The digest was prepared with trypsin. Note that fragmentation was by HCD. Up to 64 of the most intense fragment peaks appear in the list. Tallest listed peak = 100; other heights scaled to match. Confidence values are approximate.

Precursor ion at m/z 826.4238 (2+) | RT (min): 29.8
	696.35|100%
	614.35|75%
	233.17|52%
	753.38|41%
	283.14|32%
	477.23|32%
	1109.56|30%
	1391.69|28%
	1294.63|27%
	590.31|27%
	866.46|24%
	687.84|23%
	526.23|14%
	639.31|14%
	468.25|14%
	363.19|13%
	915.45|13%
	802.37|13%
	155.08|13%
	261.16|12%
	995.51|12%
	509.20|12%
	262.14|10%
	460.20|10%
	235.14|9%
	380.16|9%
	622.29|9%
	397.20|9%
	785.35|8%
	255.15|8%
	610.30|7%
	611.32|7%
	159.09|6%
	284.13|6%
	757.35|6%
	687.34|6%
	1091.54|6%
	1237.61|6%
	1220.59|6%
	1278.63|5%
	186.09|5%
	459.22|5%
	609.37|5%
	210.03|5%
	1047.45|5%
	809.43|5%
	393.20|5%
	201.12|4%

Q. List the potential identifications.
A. FLPGQNELYINTDK
Reliability: 99%
Could also be: none in contention

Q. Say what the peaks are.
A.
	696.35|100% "y12^2"
	614.35|75% "?"
	233.17|52% "a2"
	753.38|41% "y6"
	283.14|32% "int PGQ"
	477.23|32% "y4"
	1109.56|30% "y9"
	1391.69|28% "y12"
	1294.63|27% "y11"
	590.31|27% "y5"
	866.46|24% "y7"
	687.84|23% "y12-17^2"
	526.23|14% "int PGQNE"
	639.31|14% "y11-17^2"
	468.25|14% "?"
	363.19|13% "y3"
	915.45|13% "?"
	802.37|13% "?"
	155.08|13% "int PG"
	261.16|12% "b2"
	995.51|12% "y8"
	509.20|12% "?"
	262.14|10% "y2"
	460.20|10% "y4-17"
	235.14|9% "?"
	380.16|9% "?"
	622.29|9% "?"
	397.20|9% "?"
	785.35|8% "?"
	255.15|8% "?"
	610.30|7% "y10-18^2"
	611.32|7% "?"
	159.09|6% "?"
	284.13|6% "?"
	757.35|6% "?"
	687.34|6% "y12-18^2"
	1091.54|6% "y9-18"
	1237.61|6% "y10"
	1220.59|6% "y10-17"
	1278.63|5% "?"
	186.09|5% "int GQ"
	459.22|5% "y4-18"
	609.37|5% "?"
	210.03|5% "?"
	1047.45|5% "?"
	809.43|5% "?"
	393.20|5% "?"
	201.12|4% "?"

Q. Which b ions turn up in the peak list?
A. b2.

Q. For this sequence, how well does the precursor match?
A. theoretical_mz=826.4199; error=+4.7 ppm.

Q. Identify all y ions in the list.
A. y2, y3, y4, y5, y6, y7, y8, y9, y10, y11 and y12.

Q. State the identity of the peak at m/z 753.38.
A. The ion y6 gives the peak at m/z 753.38; it corresponds to the last 6 residues (YINTDK), charge 1+.